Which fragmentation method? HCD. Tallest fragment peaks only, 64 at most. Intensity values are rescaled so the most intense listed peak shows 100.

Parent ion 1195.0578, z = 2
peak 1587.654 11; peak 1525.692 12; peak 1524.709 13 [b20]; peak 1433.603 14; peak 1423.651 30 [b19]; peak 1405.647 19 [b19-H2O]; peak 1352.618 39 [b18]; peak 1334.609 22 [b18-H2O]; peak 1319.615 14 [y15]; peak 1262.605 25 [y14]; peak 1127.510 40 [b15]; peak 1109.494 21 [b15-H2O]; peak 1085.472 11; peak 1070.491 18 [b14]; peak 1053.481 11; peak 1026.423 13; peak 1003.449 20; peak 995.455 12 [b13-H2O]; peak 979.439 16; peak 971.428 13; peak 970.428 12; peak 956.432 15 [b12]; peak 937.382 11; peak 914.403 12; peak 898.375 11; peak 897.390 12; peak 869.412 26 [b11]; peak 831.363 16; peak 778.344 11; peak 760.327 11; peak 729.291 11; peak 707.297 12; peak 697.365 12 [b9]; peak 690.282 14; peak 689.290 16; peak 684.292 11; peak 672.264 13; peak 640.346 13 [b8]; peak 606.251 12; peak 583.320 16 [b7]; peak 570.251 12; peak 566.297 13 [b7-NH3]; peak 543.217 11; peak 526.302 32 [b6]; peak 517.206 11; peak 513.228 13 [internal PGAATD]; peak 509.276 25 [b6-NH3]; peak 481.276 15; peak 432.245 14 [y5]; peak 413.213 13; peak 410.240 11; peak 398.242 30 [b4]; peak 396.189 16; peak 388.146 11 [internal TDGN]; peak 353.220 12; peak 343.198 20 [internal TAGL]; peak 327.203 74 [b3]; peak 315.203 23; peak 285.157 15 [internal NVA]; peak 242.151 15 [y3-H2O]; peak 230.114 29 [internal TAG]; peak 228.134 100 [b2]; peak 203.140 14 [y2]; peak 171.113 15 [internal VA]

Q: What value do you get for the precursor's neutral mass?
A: The calculation (m/z − 1.00728) × 2 returns 2388.101 Da.

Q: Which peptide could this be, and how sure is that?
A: LNVAGAGGGGDSGGGPGAATDGNFTAGLA
How sure: 99%

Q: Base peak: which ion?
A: Peak m/z 228.134 -> b2: the first 2 residues (LN), charge 1+.

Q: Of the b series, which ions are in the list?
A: b2, b3, b4, b6, b7, b8, b9, b11, b12, b14, b15, b18, b19 and b20.